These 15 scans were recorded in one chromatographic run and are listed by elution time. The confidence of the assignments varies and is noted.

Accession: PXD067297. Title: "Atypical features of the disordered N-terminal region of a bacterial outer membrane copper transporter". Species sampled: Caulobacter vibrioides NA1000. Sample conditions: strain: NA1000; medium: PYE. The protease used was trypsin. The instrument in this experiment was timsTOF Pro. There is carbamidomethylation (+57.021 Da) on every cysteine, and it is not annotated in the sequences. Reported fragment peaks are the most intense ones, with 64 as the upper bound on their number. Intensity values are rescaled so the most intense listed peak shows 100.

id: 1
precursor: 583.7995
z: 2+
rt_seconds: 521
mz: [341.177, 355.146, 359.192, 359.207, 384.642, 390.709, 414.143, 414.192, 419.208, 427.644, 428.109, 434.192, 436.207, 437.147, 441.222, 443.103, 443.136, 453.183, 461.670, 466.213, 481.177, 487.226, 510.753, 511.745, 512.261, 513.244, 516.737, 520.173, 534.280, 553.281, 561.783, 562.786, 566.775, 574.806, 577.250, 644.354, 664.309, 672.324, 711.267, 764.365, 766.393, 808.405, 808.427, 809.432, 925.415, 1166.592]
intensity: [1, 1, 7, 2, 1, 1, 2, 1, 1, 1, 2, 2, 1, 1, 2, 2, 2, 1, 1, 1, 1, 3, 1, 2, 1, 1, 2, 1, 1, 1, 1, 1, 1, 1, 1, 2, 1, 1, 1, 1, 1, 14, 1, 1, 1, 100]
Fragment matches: {"y3-H2O": 341.177, "y3": 359.192, "b4": 487.226, "b9 2+": 510.753, "b7": 808.405, "precursor": 1166.592}
Suggested sequence: TRNDLAHPDK 0.90
Formula: C48H79N17O17
Bond coverage: 3 of 9
Protein: GCN5-related N-acetyltransferase (CCNA_02154, A0A0H3C8C5)

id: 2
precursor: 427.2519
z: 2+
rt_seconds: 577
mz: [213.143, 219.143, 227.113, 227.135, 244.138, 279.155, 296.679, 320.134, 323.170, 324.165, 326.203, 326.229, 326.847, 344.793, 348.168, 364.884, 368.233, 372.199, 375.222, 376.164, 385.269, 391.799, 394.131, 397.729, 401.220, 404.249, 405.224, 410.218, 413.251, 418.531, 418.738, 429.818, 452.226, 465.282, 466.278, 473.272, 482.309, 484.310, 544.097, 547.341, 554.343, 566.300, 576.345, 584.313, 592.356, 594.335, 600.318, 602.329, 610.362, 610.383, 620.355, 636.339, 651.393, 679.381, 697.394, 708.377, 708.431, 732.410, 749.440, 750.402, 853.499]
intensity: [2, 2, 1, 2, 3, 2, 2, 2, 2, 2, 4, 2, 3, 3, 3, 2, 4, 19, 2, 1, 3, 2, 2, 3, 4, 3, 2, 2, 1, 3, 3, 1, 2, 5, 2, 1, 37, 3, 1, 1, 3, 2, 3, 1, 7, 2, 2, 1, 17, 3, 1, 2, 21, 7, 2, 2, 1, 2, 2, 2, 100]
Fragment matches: {"b2-NH3": 227.113, "b2": 244.138, "internal QPP": 323.170, "y3-NH3": 368.233, "b3": 372.199, "y6-NH3 2+": 375.222, "precursor-NH3 2+": 418.738, "b4-NH3": 452.226, "y4-NH3": 465.282, "y4": 482.309, "b5": 566.300, "y5": 610.362, "a6": 651.393, "b6": 679.381, "y6-NH3": 749.440, "precursor": 853.499}
Suggested sequence: SRQPPIR 0.95
Formula: C36H64N14O10
Bond coverage: 4 of 6
Protein: Porphobilinogen deaminase (hemC, B8GXG1)

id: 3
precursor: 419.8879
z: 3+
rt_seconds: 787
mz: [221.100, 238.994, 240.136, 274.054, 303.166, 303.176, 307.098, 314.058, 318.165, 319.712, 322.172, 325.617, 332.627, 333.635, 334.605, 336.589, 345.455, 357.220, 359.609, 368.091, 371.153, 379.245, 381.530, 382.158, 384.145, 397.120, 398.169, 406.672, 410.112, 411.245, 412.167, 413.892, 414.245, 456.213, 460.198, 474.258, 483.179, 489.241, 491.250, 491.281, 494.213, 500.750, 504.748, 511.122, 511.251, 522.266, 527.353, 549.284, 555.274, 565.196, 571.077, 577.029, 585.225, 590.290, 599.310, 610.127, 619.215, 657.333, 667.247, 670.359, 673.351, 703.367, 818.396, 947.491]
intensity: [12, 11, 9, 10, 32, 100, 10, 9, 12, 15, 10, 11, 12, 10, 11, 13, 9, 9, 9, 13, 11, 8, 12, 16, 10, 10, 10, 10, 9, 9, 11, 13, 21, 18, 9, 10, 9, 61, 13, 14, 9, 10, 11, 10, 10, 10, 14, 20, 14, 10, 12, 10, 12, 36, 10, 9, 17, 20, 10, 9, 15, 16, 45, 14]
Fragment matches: {"y2": 303.176, "y4": 489.241, "y9-H2O 2+": 522.266, "b5": 555.274, "y5": 590.290, "y6": 703.367, "y7": 818.396}
Suggested sequence: VPDKDLTADQR 0.99
Formula: C52H88N16O20
Bond coverage: 5 of 10
Protein: DUF885 domain-containing protein (CCNA_03382, A0A0H3CCY9)

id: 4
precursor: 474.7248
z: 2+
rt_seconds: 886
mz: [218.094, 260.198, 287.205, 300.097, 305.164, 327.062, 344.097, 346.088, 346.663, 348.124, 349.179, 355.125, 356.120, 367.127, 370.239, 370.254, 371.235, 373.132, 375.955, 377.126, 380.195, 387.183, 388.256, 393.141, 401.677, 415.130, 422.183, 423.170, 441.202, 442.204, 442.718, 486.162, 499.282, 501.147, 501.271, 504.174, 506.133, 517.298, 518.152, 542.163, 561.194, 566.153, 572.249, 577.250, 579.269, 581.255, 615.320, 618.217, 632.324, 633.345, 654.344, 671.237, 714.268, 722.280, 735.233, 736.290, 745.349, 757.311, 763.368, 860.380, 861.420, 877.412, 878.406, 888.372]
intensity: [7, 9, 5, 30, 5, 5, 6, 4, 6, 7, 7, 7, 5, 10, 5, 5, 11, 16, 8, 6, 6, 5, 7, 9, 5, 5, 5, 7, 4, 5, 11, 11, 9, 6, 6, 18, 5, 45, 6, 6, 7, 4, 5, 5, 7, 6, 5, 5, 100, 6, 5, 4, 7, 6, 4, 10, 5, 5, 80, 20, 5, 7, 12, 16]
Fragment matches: {"y2": 260.198, "b3-NH3": 300.097, "y3-NH3": 371.235, "y3": 388.256, "b4-NH3": 415.130, "y4-H2O": 499.282, "internal MDEQ": 504.174, "y4": 517.298, "b5": 561.194, "y5": 632.324, "b6-H2O": 671.237, "y6-H2O": 745.349, "y6": 763.368, "y7-NH3": 860.380, "y7": 877.412}
Suggested sequence: ANMDEQLK 0.99
Formula: C38H65N11O15S
Bond coverage: 6 of 7
Protein: Phosphomethylpyrimidine synthase (thiC, B8GX84)

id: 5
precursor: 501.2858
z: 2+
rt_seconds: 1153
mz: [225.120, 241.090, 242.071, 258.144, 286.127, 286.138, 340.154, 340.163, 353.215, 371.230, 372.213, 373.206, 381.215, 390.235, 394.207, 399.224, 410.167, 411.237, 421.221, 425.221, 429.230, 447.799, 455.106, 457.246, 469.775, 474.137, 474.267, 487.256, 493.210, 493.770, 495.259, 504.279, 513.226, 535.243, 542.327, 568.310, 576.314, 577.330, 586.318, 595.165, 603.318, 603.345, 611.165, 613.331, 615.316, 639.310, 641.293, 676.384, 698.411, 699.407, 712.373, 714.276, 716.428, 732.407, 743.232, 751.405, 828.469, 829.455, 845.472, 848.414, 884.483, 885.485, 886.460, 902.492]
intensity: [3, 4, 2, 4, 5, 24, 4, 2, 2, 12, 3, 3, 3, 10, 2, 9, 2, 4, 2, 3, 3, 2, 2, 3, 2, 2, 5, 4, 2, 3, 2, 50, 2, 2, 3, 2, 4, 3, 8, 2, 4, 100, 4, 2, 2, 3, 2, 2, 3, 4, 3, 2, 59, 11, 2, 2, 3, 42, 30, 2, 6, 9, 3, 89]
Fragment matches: {"a3": 258.144, "b3": 286.138, "a4": 371.230, "y4-NH3": 373.206, "b4-H2O": 381.215, "y4": 390.235, "b4": 399.224, "y5-NH3": 487.256, "y5": 504.279, "y6-NH3": 586.318, "y6": 603.345, "y7-H2O": 698.411, "y7-NH3": 699.407, "y7": 716.428, "y8": 845.472, "y9-H2O": 884.483, "y9": 902.492}
Suggested sequence: VGEIVNGSVK 0.99
Formula: C43H76N12O15
Bond coverage: 6 of 9
Protein: Transcription termination/antitermination protein NusA (nusA, A0A0H3C3M7)

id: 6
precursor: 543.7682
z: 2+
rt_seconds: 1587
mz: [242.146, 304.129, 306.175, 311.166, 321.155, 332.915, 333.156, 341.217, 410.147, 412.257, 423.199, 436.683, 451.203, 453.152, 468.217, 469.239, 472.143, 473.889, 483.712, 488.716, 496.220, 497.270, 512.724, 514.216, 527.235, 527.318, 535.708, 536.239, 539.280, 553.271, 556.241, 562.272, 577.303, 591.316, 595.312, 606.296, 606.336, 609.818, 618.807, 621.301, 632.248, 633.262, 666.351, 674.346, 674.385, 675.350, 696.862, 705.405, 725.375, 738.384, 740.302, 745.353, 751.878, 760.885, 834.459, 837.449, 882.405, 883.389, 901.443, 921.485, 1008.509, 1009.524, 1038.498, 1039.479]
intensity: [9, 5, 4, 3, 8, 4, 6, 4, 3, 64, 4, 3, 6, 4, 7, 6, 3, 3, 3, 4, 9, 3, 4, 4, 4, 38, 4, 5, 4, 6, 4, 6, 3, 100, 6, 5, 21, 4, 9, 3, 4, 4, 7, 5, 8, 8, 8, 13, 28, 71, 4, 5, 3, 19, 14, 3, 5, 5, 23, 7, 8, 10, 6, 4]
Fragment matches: {"b5": 496.220, "y5-CH4SO": 527.318, "y5": 591.316, "y6-CH4SO": 674.385, "y6": 738.384, "b7": 740.302, "y7-CH4SO": 837.449, "y7": 901.443}
Suggested sequence: GGAYFPM(ox)TVK 0.90
Formula: C50H75N11O14S
Bond coverage: 4 of 9
Protein: Methylcrotonyl-CoA carboxylase carboxyl transferase subunit (CCNA_02252, A0A0H3CBL1)

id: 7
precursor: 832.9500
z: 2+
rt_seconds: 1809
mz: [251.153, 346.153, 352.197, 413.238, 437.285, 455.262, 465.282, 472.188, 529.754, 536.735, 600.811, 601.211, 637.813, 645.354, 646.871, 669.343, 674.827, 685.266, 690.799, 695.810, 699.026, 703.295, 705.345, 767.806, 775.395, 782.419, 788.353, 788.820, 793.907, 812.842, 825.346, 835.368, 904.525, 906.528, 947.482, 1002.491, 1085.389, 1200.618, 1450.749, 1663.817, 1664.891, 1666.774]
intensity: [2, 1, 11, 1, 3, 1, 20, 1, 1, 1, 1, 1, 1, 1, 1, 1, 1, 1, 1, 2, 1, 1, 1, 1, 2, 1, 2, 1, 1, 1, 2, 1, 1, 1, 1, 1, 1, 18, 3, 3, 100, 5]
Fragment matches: {"b3": 352.197, "a4": 437.285, "b4": 465.282, "y12 2+": 600.811, "b9": 904.525, "y12": 1200.618, "y14": 1450.749, "precursor": 1664.891}
Suggested sequence: LTHIPTGIAVACQAGR 0.90
Formula: C71H121N23O21S
Bond coverage: 4 of 15
Protein: Peptide chain release factor 2 (prfB, B8GWM3)

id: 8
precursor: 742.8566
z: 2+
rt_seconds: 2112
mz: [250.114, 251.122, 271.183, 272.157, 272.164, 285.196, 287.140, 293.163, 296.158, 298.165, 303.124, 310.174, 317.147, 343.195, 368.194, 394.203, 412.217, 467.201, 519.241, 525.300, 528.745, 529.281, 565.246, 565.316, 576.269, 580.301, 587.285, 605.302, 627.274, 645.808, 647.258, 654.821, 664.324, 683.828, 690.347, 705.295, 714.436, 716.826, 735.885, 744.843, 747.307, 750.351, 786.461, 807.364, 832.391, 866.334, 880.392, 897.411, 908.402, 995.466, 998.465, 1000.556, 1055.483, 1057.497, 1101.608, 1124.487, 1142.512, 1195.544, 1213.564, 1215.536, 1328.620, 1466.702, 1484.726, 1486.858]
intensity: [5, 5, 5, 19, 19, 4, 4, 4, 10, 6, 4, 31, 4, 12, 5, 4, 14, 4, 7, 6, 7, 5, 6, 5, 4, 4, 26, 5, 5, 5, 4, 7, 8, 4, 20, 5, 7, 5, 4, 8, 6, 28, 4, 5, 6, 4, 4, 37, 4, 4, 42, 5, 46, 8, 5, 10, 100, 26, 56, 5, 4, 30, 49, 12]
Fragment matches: {"b3": 272.164, "y2": 310.174, "internal ASGT": 317.147, "b4": 343.195, "b5-H2O": 412.217, "y8-H2O 2+": 519.241, "y4": 587.285, "y11-H2O 2+": 654.821, "y12-NH3 2+": 683.828, "y5": 750.351, "y6-NH3": 880.392, "y6": 897.411, "b10-NH3": 995.466, "y7": 998.465, "y8": 1055.483, "y9-H2O": 1124.487, "y9": 1142.512, "y10-H2O": 1195.544, "y10": 1213.564}
Suggested sequence: TGLASGTFYNYYK 0.99
Formula: C70H97N15O21
Bond coverage: 8 of 12
Protein: TetR-family transcriptional regulator (CCNA_00811, A0A0H3C7V1)

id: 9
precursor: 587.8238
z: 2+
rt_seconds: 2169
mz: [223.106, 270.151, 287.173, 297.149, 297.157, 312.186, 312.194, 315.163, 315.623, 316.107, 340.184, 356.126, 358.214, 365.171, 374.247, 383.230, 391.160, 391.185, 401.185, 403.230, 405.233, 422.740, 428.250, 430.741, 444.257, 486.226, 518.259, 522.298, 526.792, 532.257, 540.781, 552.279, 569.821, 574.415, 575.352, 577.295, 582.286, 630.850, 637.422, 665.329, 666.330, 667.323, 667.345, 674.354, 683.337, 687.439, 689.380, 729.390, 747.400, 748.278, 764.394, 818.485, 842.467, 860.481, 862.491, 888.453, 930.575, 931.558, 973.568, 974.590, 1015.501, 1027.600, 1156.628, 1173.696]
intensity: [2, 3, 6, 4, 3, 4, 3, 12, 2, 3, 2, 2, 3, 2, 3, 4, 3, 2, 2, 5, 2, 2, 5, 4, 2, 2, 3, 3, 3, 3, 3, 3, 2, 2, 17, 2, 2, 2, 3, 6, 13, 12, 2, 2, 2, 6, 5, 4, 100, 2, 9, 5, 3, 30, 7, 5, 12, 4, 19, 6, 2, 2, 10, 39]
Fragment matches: {"a3": 287.173, "b3-H2O": 297.157, "b3": 315.163, "y3": 403.230, "b4": 428.250, "y7 2+": 430.741, "y4": 518.259, "y6-H2O": 729.390, "y6": 747.400, "y7-H2O": 842.467, "y7": 860.481}
Suggested sequence: VNTLKTDVER 0.90
Formula: C49H87N15O18
Bond coverage: 4 of 9
Protein: tRNA/rRNA methyltransferase (CCNA_01691, A0A0H3C8K3)

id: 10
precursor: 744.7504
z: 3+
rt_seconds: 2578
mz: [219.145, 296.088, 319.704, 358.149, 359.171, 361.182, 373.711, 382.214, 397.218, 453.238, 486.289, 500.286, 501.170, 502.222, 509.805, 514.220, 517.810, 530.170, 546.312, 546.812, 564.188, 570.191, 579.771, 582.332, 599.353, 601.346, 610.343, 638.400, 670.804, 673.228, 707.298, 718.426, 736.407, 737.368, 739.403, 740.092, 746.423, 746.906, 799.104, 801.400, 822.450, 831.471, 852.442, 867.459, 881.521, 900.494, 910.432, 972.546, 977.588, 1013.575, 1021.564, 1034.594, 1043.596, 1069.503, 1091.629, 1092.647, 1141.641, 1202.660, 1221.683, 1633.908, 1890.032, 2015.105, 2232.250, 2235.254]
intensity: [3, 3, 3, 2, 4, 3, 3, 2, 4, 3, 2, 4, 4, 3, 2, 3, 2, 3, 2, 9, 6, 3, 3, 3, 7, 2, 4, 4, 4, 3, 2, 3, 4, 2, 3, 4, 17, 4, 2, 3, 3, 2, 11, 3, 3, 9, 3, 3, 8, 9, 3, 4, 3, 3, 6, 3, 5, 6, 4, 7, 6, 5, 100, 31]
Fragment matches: {"y6 2+": 319.704, "b7 2+": 373.711, "b5": 500.286, "y10 2+": 517.810, "y11 2+": 546.312, "b6-NH3": 582.332, "b6": 599.353, "y12-H2O 2+": 601.346, "y12 2+": 610.343, "y6": 638.400, "a7": 718.426, "b7": 746.423, "b9": 900.494, "b19 2+": 972.546, "y9": 977.588, "b10": 1013.575, "y10": 1034.594, "b21 2+": 1043.596, "y11": 1091.629, "b11": 1141.641, "y12-NH3": 1202.660, "y16": 1633.908, "b20": 2015.105, "precursor": 2232.250}
Suggested sequence: KVNSAVFPGLQGGPLEHVIAAK 0.99
Formula: C102H166N28O28
Bond coverage: 12 of 21
Protein: Serine hydroxymethyltransferase (glyA, Q9A8J6)

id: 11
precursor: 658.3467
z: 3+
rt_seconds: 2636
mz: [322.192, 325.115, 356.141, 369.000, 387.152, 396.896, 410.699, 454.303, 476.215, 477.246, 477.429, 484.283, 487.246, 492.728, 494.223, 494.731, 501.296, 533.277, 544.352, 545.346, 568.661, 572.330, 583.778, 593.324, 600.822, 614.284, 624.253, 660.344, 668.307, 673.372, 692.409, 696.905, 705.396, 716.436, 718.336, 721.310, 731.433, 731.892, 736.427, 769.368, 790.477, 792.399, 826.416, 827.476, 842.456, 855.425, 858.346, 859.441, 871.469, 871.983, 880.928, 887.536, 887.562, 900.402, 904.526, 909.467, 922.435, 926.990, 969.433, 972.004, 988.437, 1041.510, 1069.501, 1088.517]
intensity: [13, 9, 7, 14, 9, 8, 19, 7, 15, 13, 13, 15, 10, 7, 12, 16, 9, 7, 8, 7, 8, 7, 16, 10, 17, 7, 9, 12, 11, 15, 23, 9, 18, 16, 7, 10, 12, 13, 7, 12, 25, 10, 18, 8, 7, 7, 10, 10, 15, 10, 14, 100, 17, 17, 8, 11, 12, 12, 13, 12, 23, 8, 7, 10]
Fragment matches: {"internal SMH": 356.141, "b9 2+": 494.223, "y5": 544.352, "b11-NH3 2+": 583.778, "y13 2+": 705.396, "y7": 790.477, "y8": 887.536, "b8": 900.402, "b9-H2O": 969.433}
Suggested sequence: MTLSMHQASVPVFVQGLK 0.90
Formula: C88H145N23O24S2
Bond coverage: 6 of 17
Protein: DUF1993 domain-containing protein (CCNA_03769, A0A0H3CD32)

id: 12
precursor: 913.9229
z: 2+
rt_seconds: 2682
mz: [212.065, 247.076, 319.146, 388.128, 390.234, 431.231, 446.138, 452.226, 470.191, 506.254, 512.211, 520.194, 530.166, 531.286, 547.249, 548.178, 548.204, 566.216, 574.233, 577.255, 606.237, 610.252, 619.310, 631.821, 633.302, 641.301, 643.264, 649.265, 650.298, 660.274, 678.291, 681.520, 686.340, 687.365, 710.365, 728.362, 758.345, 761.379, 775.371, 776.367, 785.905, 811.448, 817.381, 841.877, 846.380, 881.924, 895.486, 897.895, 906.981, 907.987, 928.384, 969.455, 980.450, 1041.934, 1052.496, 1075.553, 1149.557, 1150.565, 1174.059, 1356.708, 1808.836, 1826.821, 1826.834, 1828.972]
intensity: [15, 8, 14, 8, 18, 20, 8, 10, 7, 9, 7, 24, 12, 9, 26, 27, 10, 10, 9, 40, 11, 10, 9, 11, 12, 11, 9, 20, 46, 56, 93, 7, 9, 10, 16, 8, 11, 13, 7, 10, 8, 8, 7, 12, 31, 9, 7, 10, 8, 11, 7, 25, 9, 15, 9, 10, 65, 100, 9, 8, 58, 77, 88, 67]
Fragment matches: {"b2": 247.076, "b5-NH3": 548.178, "y5": 577.255, "y12 2+": 631.821, "a6": 650.298, "b6-H2O": 660.274, "b6": 678.291, "y7": 761.379, "b8": 846.380, "y10": 1052.496, "y11": 1149.557, "precursor": 1826.834}
Suggested sequence: MDGFNLPAGYLASDEAR 0.90
Formula: C79H119N21O27S
Bond coverage: 7 of 16
Protein: HipA-related phosphatidylinositol 3/4-kinase (CCNA_02821, A0A0H3CA27)

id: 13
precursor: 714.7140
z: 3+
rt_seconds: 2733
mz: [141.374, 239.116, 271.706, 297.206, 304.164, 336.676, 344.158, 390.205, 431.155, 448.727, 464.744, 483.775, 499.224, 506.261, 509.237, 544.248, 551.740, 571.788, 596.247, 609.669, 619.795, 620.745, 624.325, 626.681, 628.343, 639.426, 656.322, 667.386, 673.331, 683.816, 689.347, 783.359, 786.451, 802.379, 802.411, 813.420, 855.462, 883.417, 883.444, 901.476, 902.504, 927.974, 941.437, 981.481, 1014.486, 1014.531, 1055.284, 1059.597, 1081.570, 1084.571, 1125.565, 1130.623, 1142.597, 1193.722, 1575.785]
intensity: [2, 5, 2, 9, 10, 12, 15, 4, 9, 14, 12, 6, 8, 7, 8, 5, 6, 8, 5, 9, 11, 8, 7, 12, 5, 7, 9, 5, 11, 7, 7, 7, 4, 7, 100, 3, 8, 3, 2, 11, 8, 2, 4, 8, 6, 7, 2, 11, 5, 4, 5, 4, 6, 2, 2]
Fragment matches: {"y3": 390.205, "y7": 802.411, "y18-NH3 2+": 883.444, "y8": 901.476, "b10": 1014.531, "b12-NH3": 1125.565, "b12": 1142.597}
Suggested sequence: LFVPNDLSAGAGVVPTVDQSR 0.90
Formula: C94H152N26O31
Bond coverage: 5 of 20
Protein: Ribosomal RNA small subunit methyltransferase E (CCNA_03528, A0A0H3CF65)

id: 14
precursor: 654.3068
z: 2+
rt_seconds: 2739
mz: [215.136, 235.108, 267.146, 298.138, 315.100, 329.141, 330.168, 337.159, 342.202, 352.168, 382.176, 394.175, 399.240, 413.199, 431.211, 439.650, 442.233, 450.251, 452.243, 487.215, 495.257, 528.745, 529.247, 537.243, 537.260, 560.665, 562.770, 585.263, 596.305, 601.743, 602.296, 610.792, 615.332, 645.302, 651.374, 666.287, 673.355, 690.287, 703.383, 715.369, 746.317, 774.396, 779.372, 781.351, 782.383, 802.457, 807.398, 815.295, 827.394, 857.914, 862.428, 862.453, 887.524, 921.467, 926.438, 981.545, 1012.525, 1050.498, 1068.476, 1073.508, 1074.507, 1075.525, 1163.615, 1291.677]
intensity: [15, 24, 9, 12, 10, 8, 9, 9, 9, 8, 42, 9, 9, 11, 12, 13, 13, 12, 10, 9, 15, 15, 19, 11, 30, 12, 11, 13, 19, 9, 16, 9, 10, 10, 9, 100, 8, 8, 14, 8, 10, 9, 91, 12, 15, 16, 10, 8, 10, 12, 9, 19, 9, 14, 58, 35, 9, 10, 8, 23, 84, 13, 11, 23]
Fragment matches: {"b2": 235.108, "b3": 382.176, "y8-NH3 2+": 528.745, "b4": 529.247, "y4": 537.243, "y8 2+": 537.260, "y9 2+": 610.792, "precursor-H2O 2+": 645.302, "y5": 666.287, "y6-CH4SO": 715.369, "y6": 779.372, "y7": 926.438, "y8": 1073.508}
Suggested sequence: SFFFLEM(ox)NTR 0.99
Formula: C60H86N14O17S
Bond coverage: 6 of 9
Protein: propionyl-CoA carboxylase (CCNA_02261, A0A0H3CA85)

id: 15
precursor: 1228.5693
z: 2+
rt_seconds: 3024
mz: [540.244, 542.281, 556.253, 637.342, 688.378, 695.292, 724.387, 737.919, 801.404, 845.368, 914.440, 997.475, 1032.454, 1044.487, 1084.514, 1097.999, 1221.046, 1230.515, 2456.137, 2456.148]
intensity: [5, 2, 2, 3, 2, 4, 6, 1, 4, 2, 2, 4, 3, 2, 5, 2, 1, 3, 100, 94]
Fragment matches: {"b5-NH3": 556.253, "y5": 637.342, "y6": 724.387, "b7": 801.404, "y9": 997.475, "b10-H2O": 1044.487, "y10": 1084.514, "precursor": 2456.137}
Suggested sequence: QTITELDSSSYFSSADSFAMIR 0.60 / something else 0.40